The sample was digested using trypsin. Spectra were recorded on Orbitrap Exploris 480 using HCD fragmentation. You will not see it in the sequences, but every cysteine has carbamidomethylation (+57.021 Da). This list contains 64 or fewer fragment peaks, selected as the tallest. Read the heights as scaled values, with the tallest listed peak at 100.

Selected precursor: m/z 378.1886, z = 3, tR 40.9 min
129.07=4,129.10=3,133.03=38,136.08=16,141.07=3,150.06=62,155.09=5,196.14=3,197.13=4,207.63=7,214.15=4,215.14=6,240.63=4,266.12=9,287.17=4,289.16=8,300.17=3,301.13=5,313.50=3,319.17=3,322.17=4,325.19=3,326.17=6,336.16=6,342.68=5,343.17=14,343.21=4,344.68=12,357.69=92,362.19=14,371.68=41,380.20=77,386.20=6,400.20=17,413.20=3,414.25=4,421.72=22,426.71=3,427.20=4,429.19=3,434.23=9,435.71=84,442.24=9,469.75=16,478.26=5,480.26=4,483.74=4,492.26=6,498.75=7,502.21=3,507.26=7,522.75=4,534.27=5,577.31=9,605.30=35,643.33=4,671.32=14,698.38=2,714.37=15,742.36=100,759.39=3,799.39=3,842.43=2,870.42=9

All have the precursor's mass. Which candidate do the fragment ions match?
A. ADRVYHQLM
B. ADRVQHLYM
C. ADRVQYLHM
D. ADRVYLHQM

A (ADRVYHQLM).

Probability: 98%
Explained peaks: {"Imm-Y": 136.08, "y1": 150.06, "internal-HQ": 266.12, "internal-YH": 301.13, "b3": 343.17, "b6^2": 371.68, "internal-VYH": 400.20, "a4": 414.25, "b7-H2O^2": 426.71, "b7-NH3^2": 427.20, "internal-YHQ": 429.19, "b7^2": 435.71, "b4": 442.24, "b8-NH3^2": 483.74, "b8^2": 492.26, "y8-NH3^2": 522.75, "internal-DRVY": 534.27, "a5": 577.31, "b5": 605.30, "a6": 714.37, "b6": 742.36, "a7": 842.43, "b7": 870.42}